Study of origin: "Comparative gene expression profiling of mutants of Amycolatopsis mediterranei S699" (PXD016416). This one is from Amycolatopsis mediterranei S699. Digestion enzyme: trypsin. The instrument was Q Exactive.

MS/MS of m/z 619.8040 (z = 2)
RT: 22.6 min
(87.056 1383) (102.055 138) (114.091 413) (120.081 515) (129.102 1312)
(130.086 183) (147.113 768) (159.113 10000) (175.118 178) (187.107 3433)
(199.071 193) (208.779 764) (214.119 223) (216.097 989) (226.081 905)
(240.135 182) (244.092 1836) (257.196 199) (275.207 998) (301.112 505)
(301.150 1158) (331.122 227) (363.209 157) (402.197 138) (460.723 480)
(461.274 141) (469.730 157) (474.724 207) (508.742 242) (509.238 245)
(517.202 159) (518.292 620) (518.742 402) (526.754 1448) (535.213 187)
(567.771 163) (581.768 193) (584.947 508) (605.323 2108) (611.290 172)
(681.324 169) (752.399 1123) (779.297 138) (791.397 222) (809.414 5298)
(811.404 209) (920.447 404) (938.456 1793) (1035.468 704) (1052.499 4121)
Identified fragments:
147.113 → y1
275.207 → y2
461.274 → y4
518.292 → y5
605.323 → y6
752.399 → y7
809.414 → y8
938.456 → y9
469.730 → y9++
1052.499 → y10
526.754 → y10++
187.107 → b2
301.150 → b3
129.102 → y1-H2O
130.086 → y1-NH3
257.196 → y2-H2O
791.397 → y8-H2O
920.447 → y9-H2O
460.723 → y9-H2O++
1035.468 → y10-NH3
567.771 → y11-NH3++
159.113 → a2
611.290 → parent-NH3++
214.119 → int VN
216.097 → int NE-CO
226.081 → int NE-H2O
244.092 → int NE
301.112 → int NEG
331.122 → int SGGE
87.056 → imm. N
102.055 → imm. E
120.081 → imm. F
Call: SVNEGFSGGEKK (secure)
Modified residues: none
Molecular formula: C52H83N15O20
Share of listed intensity explained: 90%
Cleavages seen: 9 of 11
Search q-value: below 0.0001
Protein match: Fe-S cluster assembly ATP-binding protein (RAM_14390, A0A9R0U870)
Protein positions: 143-154
Species: Amycolatopsis mediterranei
Precursor neutral mass: 1237.593 Da
Residues whose order the peaks leave open: S1-V2, G9-E10